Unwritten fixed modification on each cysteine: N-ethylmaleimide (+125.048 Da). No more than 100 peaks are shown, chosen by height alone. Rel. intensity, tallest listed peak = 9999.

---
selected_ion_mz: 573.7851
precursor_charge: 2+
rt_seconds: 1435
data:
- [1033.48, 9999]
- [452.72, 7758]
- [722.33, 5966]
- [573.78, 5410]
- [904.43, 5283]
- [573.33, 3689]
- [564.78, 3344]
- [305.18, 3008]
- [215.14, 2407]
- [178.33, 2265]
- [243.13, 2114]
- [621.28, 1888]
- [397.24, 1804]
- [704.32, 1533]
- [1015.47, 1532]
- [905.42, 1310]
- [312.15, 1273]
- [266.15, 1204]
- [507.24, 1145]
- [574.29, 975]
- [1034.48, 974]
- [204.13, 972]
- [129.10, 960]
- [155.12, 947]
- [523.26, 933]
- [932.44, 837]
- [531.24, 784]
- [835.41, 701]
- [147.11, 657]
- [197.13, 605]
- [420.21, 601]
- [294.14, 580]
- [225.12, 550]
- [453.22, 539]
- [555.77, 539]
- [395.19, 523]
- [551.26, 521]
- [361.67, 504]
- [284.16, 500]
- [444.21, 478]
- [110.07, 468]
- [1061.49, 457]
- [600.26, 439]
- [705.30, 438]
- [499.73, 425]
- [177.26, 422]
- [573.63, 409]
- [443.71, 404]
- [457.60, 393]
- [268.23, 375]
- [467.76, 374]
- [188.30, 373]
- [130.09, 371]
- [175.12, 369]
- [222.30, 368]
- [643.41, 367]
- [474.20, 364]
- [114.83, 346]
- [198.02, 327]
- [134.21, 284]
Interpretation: IES(-h2o)ITNSDTGK
ID confidence: 0.90
Other contenders: -
Modifications: dehydration on S3
Theoretical neutral mass: 1145.5564 Da
Matched intensity: 73%
Cleavages seen: 10 of 10
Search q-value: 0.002
Neutral mass: 1145.556 Da
Explained peaks: y1-H2O (129.10) | y1-NH3 (130.09) | y1 (147.11) | y2 (204.13) | a2 (215.14) | b2-H2O (225.12) | b2 (243.13) | a3 (284.16) | b3-H2O (294.14) | y3 (305.18) | b3 (312.15) | y7 2+ (361.67) | y4 (420.21) | y9-NH3 2+ (444.21) | y9 2+ (452.72) | y9 2+ isotope (453.22) | y5 (507.24) | parent-H2O 2+ (564.78) | parent 2+ (573.78) | parent 2+ isotope (574.29) | y6 (621.28) | y7-H2O (704.32) | y7-NH3 (705.30) | y7 (722.33) | y8 (835.41) | y9 (904.43) | y10-H2O (1015.47) | y10 (1033.48) | y10 isotope (1034.48)

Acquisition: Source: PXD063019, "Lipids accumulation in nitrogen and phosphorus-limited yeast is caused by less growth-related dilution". Organisms in this study: Yarrowia lipolytica and Rhodotorula toruloides. Conditions of this sample: strain: IFO0880; material: cells; method: label-free data-dependent acquisition, Orbitrap Fusion Lumos. The protease used was trypsin. Note that fragmentation was by HCD.